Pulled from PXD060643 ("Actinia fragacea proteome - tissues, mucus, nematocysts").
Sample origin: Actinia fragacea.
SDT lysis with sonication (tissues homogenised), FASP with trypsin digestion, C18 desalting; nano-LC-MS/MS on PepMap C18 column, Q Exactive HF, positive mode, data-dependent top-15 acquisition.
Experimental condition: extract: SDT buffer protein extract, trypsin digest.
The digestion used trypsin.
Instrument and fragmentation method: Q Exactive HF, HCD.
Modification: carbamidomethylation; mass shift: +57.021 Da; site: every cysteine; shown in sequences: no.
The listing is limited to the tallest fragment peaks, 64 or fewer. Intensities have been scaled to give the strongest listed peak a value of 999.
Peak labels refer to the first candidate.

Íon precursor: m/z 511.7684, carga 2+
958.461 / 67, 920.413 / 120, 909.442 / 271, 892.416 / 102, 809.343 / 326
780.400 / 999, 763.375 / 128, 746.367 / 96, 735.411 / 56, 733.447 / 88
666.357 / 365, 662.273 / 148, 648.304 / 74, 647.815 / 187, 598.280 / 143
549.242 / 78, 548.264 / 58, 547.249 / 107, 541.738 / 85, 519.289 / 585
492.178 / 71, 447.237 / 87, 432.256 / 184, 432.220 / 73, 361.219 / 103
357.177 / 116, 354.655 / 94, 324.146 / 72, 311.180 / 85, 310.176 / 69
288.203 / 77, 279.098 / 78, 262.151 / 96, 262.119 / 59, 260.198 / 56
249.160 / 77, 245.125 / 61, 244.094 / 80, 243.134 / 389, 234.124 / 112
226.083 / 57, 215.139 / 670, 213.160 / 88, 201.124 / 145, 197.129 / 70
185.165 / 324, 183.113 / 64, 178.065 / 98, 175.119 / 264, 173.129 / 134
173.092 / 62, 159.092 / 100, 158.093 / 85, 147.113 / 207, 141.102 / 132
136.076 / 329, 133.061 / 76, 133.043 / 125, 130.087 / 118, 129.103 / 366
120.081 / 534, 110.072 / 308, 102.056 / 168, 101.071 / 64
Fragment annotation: 175.119 -> y1+, 262.151 -> y2+, 361.219 -> y3+, 432.256 -> y4+, 519.289 -> y5+, 666.357 -> y6+, 780.400 -> y7+, 909.442 -> y8+, 243.134 -> b2+, 357.177 -> b3+, 158.093 -> y1-NH3+, 245.125 -> y2-NH3+, 763.375 -> y7-NH3+, 892.416 -> y8-NH3+, 215.139 -> a2+, 226.083 -> int(EN-H2O), 234.124 -> int(NF-CO), 244.094 -> int(EN), 262.119 -> int(NF), 102.056 -> immonium E, 120.081 -> immonium F
Rank 1: LENFSAVSR
Conf.: 99%
Calculated monoisotopic mass: 1021.5193 Da
Mass error: +2.9 ppm
Explained intensity: 51%
Bond coverage: 8 of 8
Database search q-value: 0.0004
Protein: Coiled-coil domain-containing protein CG32809-like isoform X1 (LOC116302944, A0A6P8IPC6)
Observed mass: 1021.522 Da
Order not shown by the fragments: none